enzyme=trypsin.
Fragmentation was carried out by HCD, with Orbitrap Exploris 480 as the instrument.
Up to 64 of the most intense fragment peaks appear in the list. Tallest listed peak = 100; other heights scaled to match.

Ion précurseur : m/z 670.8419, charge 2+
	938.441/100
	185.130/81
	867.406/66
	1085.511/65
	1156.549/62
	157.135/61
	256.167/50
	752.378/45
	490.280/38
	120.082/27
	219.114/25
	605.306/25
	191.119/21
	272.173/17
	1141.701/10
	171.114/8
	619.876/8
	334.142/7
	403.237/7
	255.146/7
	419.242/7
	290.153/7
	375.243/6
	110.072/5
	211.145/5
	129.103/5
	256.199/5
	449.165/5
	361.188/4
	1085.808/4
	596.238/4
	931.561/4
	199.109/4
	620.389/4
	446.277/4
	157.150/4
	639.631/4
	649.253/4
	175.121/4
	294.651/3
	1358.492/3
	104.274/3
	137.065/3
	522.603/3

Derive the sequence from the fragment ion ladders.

Precursor neutral mass is 1339.669 Da (m/z 670.8419, charge state 2+).

y-ion ladder, read starting at the C-terminus, from H2O plus a proton (19.018):
y1 175.121: +156.103 = R
y2 272.173: +97.052 = P
y3 419.242: +147.069 = F
y4 490.280: +71.038 = A
y5 605.306: +115.026 = D
y6 752.378: +147.072 = F
y7 867.406: +115.028 = D
y8 938.441: +71.035 = A
y9 1085.511: +147.070 = F
y10 1156.549: +71.038 = A
Spacing between the final y ion and MH+: 184.13 = a gap (could be A + L/I, in either order)

b fragments, read from the N-terminus, starting with one proton (1.007):
b2 185.130: +184.123 = a gap (could be A + L/I, in either order)
b3 256.167: +71.037 = A
b4 403.237: +147.070 = F

Together the steps give <184.123>AFADFDAFPR, with each open stretch written as its mass.

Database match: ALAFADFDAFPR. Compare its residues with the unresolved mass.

184.123: AL, 184.121 by calculation
Calculated mass 1339.656 Da; observed 1339.669 Da.

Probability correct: 0.99
Annotation: 120.08 [immonium F]; 157.14 [a_2]; 175.12 [y_1]; 185.13 [b_2]; 191.12 [int AF-CO]; 219.11 [int AF]; 255.15 [y_2-NH3]; 256.17 [b_3]; 272.17 [y_2]; 290.15 [int AFA]; 334.14 [int FAD]; 375.24 [a_4]; 403.24 [b_4]; 419.24 [y_3]; 490.28 [y_4]; 605.31 [y_5]; 752.38 [y_6]; 867.41 [y_7]; 938.44 [y_8]; 1085.51 [y_9]; 1156.55 [y_10]